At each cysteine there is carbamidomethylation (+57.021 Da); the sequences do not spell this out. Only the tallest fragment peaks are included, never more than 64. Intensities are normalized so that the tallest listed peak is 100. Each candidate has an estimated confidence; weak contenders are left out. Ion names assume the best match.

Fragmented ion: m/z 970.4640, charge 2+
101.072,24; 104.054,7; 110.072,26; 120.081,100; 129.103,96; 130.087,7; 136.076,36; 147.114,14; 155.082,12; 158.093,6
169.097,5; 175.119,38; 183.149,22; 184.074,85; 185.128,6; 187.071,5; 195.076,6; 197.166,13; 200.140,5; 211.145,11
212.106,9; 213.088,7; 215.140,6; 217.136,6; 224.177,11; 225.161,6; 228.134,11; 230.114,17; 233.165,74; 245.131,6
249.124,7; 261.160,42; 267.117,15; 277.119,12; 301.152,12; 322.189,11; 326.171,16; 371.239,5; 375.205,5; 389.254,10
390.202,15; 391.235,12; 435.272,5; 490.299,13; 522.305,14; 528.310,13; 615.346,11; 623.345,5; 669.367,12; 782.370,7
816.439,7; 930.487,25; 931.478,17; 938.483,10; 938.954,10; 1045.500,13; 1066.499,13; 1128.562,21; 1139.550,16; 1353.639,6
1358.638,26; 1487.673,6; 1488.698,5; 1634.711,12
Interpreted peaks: 175.119 (y1) | 322.189 (y2) | 435.272 (y3) | 522.305 (y4) | 669.367 (y5) | 816.439 (y6) | 930.487 (y7) | 1045.500 (y8) | 389.254 (b3) | 158.093 (y1-NH3) | 1358.638 (y11-CH4SO) | 224.177 (b2-H2O) | 225.161 (b2-NH3) | 371.239 (b3-H2O) | 1487.673 (b12-H2O) | 390.202 (int. LFE) | 104.054 (immonium M) | 120.081 (immonium F)
Putative peptide: KLFETEM(+15.99)DNFFSLFR [99%]
Elemental formula: C90H130N20O26S; Error: -2.6 ppm; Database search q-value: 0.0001; Precursor neutral mass: 1938.913 Da; Order taken from the database: K1-F3, E4-M7

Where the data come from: Species: Neurospora crassa. Sample details: strain: FGSC 2489; genotype: wild type; medium: Vogel's salts, pre-grown on 2% sucrose; treatment: D-xylose; dose: 2 mM; time: 2 minute. Cleaved with trypsin. Acquired on Q Exactive.